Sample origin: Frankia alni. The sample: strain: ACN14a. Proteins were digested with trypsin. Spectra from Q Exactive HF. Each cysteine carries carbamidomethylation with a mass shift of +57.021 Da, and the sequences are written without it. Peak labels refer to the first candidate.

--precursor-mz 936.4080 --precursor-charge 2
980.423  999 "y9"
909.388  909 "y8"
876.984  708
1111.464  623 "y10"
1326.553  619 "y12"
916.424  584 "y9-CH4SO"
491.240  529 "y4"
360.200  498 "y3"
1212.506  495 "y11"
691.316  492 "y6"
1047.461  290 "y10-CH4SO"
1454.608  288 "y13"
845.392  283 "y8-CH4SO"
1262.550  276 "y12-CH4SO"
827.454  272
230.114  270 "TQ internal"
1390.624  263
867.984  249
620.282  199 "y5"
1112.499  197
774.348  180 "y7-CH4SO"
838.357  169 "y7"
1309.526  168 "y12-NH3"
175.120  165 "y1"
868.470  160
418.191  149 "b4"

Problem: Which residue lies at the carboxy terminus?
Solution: Arginine, written R.

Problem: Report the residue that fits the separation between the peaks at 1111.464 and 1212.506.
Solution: They sit 101.042 apart, and that matches threonine (T) (residue mass 101.048).

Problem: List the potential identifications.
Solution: STTQQNTMAAM(ox)AEMGQR, very high, 99%

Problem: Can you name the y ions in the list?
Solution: y1, y3, y4, y5, y6, y7, y8, y9, y10, y11, y12 and y13.

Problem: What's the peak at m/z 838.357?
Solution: Peak m/z 838.357 -> y7: the last 7 residues (MAEMGQR), charge 1+.